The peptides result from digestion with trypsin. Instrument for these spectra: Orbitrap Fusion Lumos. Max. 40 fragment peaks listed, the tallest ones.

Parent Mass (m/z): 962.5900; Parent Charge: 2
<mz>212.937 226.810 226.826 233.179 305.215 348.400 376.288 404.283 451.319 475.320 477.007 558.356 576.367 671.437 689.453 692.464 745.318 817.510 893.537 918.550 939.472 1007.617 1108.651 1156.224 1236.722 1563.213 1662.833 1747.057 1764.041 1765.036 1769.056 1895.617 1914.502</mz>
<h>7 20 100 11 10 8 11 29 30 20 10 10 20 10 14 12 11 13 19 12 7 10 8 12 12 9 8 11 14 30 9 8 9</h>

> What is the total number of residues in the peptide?
Residue count: 14.

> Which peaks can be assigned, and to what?
451.319  y1
692.464  y4
893.537  y7
404.283  b1
475.320  b2
576.367  b3
689.453  b4
817.510  b5
918.550  b6
558.356  b3-H2O
671.437  b4-H2O
376.288  a1
305.215  cleaved tag

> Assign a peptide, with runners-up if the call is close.
* [+304.2071]-VATIQTLGGSGALK[+304.2071] 99%

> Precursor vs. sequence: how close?
From the calculated m/z, 962.5898, an error of +0.2 ppm follows.

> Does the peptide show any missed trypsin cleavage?
Zero missed sites.

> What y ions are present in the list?
y1, y4 and y7.

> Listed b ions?
b1, b2, b3, b4, b5 and b6.